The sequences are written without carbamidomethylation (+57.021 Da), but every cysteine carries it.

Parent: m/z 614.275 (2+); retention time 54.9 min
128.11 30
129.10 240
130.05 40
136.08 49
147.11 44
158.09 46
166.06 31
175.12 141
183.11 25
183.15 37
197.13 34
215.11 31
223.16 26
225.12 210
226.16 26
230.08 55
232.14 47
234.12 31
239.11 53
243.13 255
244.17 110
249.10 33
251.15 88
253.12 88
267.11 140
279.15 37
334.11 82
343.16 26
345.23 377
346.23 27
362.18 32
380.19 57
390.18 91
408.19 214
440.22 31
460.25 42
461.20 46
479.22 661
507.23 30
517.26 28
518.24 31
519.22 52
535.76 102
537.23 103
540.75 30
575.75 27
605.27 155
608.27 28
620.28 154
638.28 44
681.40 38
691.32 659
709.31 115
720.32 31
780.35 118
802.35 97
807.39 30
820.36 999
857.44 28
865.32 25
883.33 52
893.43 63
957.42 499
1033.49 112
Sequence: (+42.01)-DLHEACDLGR
Confidence: probable
Not ruled out: none
PTMs: acetylation on the N-terminus; Molecular formula: C49H78N16O19S; Intensity explained: 74%; Residues whose order the peaks leave open: none
Fragment ions:
a1	130.05
y1-NH3	158.09
y1	175.12
y2-NH3	215.11
int LH-CO	223.16
y2	232.14
int HE-CO	239.11
a2	243.13
int HE-H2O	249.10
int LH	251.15
b2-H2O	253.12
int HE	267.11
y3	345.23
a3	380.19
b3-H2O	390.18
b3	408.19
y4	460.25
y8²⁺	479.22
b4-H2O	519.22
y9²⁺	535.76
b4	537.23
prec-H2O²⁺	605.27
b5	608.27
y5	620.28
y6	691.32
y7-H2O	802.35
y7	820.36
b7-H2O	865.32
b7	883.33
y8	957.42

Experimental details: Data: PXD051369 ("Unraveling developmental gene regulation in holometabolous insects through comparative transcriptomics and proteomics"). Species sampled: Bombyx mori. Experimental condition: material: whole animal; time: pupa, day 3 post-pupation; stage: pupa. Protease used: trypsin. The measurements used Orbitrap Exploris 480 as the mass spectrometer and HCD for fragmentation.